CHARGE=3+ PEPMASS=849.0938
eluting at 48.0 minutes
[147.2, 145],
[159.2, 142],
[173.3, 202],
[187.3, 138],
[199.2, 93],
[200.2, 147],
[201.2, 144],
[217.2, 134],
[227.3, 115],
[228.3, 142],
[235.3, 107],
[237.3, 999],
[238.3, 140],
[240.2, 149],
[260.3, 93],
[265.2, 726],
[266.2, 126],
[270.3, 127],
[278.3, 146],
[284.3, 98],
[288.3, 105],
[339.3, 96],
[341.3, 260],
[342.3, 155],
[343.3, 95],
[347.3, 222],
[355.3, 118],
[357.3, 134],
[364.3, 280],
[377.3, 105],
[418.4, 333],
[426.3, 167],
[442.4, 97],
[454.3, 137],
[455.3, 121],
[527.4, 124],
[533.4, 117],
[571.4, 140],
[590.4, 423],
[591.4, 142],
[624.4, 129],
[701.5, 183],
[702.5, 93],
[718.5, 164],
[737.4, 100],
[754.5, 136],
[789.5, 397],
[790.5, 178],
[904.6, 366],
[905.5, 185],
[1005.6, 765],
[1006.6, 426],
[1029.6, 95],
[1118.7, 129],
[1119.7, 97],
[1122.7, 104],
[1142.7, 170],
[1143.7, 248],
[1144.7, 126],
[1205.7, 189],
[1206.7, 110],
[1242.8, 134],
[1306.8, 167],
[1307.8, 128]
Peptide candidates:
- TYVYNLEGLSVTSITDAQGDASLK (0.99)
PTMs: none
Precursor mass error: +0.0 ppm
Bond coverage: 17 of 23
Protein match: Apolipophorins (LOC408961, A0A7M7SQ18)
Protein positions: 48-71
Protein's organism: Apis mellifera
Precursor neutral mass: 2544.260 Da
Stretches of unproven order: T1-Y2, N5-L6, E7-V11
Assigned peaks: 147.2 [y1], 260.3 [y2], 347.3 [y3], 418.4 [y4], 533.4 [y5], 590.4 [y6], 718.5 [y7], 789.5 [y8], 904.6 [y9], 1005.6 [y10], 1118.7 [y11], 1205.7 [y12], 1306.8 [y13], 265.2 [b2], 364.3 [b3], 527.4 [b4], 754.5 [b6], 1143.7 [b22(2+)], 624.4 [b5-17], 737.4 [b6-17], 1122.7 [b10-18], 237.3 [a2], 591.4 [y6 isotope], 790.5 [y8 isotope], 905.5 [y9 isotope], 1006.6 [y10 isotope], 1119.7 [y11 isotope], 1206.7 [y12 isotope], 1307.8 [y13 isotope]

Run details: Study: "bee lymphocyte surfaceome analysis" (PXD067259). The sample was obtained from Apis mellifera. Sample details: material: hemocytes; extract: cell-surface tryptic shaving peptides. Proteins were cut into peptides with trypsin. Instrument and fragmentation method: Orbitrap Exploris 240, HCD. Fragments were measured at unit resolution, so match them within 0.5 m/z.